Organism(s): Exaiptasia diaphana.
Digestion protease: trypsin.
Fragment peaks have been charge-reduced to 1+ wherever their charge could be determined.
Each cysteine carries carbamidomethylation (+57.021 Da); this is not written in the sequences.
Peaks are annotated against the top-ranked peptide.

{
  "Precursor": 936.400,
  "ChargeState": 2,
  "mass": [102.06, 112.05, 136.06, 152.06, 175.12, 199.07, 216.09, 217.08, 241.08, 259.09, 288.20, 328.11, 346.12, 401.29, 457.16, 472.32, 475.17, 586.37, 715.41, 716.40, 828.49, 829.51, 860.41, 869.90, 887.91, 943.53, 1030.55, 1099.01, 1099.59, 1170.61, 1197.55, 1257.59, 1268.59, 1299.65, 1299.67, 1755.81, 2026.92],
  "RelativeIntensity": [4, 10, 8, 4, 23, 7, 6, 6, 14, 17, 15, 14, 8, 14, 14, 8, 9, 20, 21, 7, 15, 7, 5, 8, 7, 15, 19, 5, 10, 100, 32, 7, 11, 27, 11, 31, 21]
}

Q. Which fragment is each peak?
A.
- 1170.61: y11-H3PO4
- 1197.55: y10
- 1299.65: y12-H3PO4
- 175.12: y1
- 715.41: y6
- 586.37: y5
- 1030.55: y9
- 259.09: int. EE
- 288.20: y2
- 943.53: y8
- 828.49: y7
- 457.16: b4-H2O
- 241.08: int. EE-H2O
- 401.29: y3
- 328.11: b3-H2O
- 1268.59: y11
- 475.17: b4
- 472.32: y4
- 346.12: b3
- 199.07: b2-H2O
- 829.51: y7 isotope
- 217.08: b2
- 102.06: a1

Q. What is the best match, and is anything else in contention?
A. ESEEEAS[+79.9663]SDLENALIR
Probability correct: 95%

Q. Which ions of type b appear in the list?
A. b2, b3 and b4.